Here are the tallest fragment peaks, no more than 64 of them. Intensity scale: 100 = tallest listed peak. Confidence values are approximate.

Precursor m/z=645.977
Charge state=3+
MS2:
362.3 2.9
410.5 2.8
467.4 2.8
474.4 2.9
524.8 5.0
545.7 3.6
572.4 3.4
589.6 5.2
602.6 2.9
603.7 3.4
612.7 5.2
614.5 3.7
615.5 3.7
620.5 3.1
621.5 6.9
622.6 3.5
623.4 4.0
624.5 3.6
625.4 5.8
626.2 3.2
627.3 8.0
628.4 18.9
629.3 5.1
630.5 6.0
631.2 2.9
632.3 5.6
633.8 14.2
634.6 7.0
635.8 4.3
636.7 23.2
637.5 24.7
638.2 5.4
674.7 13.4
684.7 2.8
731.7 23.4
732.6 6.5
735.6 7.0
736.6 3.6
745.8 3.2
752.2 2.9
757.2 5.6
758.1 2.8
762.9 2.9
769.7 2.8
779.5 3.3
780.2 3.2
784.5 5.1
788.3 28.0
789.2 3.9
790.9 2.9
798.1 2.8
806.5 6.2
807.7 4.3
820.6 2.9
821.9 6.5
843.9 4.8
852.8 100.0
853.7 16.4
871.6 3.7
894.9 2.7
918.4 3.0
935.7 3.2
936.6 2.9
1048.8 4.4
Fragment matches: y4 at 545.7; y5 at 674.7; y12 2+ at 731.7; y13 2+ at 788.3; y14 2+ at 852.8; b3 at 362.3; b5 at 589.6
Proposed sequence: TMEINPDNSIM[+15.9949]EELRK (almost certain)
Calculated mass: 1934.9078 Da; Matched intensity: 36%; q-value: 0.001

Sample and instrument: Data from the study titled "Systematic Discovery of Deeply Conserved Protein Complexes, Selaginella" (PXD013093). The sample was taken from Selaginella moellendorffii. The sample: run type: fraction series; material: green tissue; extract: native protein extract, size exclusion chromatography; fraction: SEC fraction 12. Proteolytic enzyme: trypsin. Spectra from Orbitrap Fusion Lumos. Fragment masses are of low resolution, good to about 0.5 m/z.